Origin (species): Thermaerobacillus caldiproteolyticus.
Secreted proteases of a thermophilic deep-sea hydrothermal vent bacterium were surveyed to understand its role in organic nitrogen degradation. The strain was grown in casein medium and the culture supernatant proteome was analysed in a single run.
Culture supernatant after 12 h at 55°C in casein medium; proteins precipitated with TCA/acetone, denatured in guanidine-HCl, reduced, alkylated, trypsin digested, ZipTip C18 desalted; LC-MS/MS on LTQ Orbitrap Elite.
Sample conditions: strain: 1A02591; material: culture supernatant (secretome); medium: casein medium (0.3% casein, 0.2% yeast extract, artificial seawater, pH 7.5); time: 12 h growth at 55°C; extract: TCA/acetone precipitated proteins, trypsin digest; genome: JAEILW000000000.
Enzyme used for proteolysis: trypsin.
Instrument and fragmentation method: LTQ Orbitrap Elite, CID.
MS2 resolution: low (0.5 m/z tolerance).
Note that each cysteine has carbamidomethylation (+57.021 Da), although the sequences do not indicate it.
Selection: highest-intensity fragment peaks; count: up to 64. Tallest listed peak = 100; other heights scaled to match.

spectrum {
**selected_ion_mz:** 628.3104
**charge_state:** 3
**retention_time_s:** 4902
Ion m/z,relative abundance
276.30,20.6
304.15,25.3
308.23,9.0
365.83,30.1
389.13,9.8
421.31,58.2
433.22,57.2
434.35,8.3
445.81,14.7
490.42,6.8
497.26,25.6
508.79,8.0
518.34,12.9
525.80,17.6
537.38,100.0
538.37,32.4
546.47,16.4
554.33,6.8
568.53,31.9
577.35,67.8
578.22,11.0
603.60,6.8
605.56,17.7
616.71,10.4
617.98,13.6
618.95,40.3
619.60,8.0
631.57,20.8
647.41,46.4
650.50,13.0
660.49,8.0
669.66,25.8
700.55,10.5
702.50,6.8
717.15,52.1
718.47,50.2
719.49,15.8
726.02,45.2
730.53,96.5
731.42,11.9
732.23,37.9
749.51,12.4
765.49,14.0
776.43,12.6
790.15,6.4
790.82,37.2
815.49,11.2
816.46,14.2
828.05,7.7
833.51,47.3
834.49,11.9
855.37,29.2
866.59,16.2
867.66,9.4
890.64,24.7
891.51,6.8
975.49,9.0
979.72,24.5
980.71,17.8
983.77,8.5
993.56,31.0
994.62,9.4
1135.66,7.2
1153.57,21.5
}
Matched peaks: 304.15 [y2 +ER]; 433.22 [y3 +E]; 546.47 [y4 +L]; 647.41 [y5 +T]; 776.43 [y6 +E]; 833.51 [y7 +G]; 993.56 [y8 +C]; 497.26 [y8++]; 1153.57 [y9 +C]; 577.35 [y9++]; 732.23 [y12++ +PIV]; 308.23 [b3 +HGL]; 421.31 [b4 +I]; 518.34 [b5 +P]; 631.57 [b6 +I]; 730.53 [b7 +V]; 365.83 [b7++]; 890.64 [b8 +C]; 445.81 [b8++]; 525.80 [b9++ +C]; 554.33 [b10++ +G]; 618.95 [b11++ +E]; 669.66 [b12++ +T]; 726.02 [b13++ +L]; 790.82 [b14++ +E]; 855.37 [b15++ +E]; 815.49 [y7-H2O]; 816.46 [y7-NH3]; 975.49 [y8-H2O]; 1135.66 [y9-H2O]; 617.98 [y10-H2O++]; 660.49 [b12-H2O++]; 717.15 [b13-H2O++]; 490.42 [a5]; 702.50 [a7]; 434.35 [y3 isotope]; 731.42 [b7 isotope]; 834.49 [y7 isotope]; 891.51 [b8 isotope]; 994.62 [y8 isotope]
Potential peptides:
  HGLIPIVCCGETLEER (secure, 99%)
Modified residues: only the fixed ones | Molecular formula: C79H131N23O26S2 | Error: +0.9 ppm | Intensity explained: 69% | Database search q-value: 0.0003 | Protein: Triosephosphate isomerase (tpiA, A0A7W0BZK9) | Residues: 119-134 | Species: Thermaerobacillus caldiproteolyticus | Measured neutral mass: 1881.909 Da | Order taken from the database: H1-L3